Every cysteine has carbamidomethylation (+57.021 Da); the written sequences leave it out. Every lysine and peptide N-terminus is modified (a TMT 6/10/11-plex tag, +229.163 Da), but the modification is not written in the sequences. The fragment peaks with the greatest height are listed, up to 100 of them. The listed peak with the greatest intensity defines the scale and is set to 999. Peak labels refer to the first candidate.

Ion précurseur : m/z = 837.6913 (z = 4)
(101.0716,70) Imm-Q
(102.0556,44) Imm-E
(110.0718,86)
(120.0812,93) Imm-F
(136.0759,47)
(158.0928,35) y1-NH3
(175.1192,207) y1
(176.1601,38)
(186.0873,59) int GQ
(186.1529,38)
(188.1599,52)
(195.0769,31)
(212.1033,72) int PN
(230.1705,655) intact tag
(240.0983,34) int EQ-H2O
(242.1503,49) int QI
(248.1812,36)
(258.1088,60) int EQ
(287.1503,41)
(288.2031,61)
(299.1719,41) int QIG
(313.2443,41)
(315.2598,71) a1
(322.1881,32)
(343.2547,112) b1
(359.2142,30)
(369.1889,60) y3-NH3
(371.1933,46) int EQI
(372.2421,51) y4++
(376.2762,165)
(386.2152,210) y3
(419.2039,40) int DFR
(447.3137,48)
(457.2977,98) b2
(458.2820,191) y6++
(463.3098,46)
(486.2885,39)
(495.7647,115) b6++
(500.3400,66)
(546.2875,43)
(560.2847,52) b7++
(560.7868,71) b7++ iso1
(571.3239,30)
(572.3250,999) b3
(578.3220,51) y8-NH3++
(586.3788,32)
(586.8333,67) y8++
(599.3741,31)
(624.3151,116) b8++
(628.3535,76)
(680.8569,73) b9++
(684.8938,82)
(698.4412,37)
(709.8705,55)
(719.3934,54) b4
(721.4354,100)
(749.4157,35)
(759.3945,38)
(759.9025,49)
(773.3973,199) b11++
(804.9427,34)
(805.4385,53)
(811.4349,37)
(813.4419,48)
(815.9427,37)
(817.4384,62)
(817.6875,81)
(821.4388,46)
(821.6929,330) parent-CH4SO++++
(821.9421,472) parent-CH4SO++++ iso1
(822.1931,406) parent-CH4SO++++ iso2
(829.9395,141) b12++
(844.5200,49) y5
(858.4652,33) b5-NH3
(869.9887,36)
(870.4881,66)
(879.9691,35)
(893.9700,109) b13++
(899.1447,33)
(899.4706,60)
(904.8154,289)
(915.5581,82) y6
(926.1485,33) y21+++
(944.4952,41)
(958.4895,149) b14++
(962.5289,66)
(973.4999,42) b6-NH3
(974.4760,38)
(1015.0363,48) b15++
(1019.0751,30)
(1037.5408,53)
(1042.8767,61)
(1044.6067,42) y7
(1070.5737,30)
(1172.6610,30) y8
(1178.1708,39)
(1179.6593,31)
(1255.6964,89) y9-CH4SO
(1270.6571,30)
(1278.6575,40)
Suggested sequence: LNDFRDEQIGQLQELM[Oxidation]QEATKPNR
Confidence: 99%
Matched intensity: 68% | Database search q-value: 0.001 | Protein: Succinate dehydrogenase assembly factor 3, mitochondrial (Sdhaf3, Q8BQU3) | Order not shown by the fragments: R5-D6, G10-Q11, P22-N23

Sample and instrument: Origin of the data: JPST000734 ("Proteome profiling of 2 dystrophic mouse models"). Organism: Mus musculus. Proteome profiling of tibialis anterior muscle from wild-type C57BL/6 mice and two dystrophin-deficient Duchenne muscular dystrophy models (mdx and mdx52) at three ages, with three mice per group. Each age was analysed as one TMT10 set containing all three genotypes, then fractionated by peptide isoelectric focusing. Conditions of this sample: strain: C57BL/6 background; material: tibialis anterior muscle; health: mixed: healthy and Duchenne muscular dystrophy models; time: 16 weeks of age; multiplexed genotypes: wild type, mdx, mdx52 (3 mice each); fraction: IEF fraction 49. The proteins underwent trypsin digestion. Spectra from Q Exactive, fragmentation method HCD.